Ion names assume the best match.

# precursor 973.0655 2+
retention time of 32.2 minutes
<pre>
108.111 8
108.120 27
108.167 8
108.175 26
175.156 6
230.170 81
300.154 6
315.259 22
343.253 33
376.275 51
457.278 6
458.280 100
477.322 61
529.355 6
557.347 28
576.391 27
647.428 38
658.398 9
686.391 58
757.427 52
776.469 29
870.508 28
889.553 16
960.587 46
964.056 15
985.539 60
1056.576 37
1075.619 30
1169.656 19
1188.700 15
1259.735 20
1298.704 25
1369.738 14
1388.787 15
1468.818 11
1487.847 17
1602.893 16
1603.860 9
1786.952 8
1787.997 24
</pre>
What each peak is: 230.170 whole tag; 300.154 VEA internal; 315.259 a1; 343.253 b1; 376.275 y1; 458.280 b2; 477.322 y2; 529.355 a3; 557.347 b3; 576.391 y3; 647.428 y4; 658.398 a4; 686.391 b4; 757.427 b5; 776.469 y5; 870.508 b6; 889.553 y6; 960.587 y7; 964.056 prec-H2O^2+; 985.539 b7; 1056.576 b8; 1075.619 y8; 1169.656 b9; 1188.700 y9; 1259.735 y10; 1298.704 b10; 1369.738 b11; 1388.787 y11; 1468.818 b12; 1487.847 y12
Sequence: (tmt)-IDVEAIDAIEAVTK(tmt) (confidence 0.99)
Calculated monoisotopic mass: 1944.1185 Da
Precursor mass error: -1.1 ppm
Intensity explained: 88%
Cleavages seen: 13 of 13
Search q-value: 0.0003
Observed mass: 1944.116 Da
Residues the ladder does not order: none

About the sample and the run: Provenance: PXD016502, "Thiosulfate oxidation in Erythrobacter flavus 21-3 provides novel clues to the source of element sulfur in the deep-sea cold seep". Taxonomy: Qipengyuania flava. Recorded for this sample: strain: 21-3; genome: CP032228; material: cells; genotype: wild type; medium: 2216E marine broth in artificial seawater. Protease for the digest: trypsin. Data were collected with HCD fragmentation on Q Exactive Plus.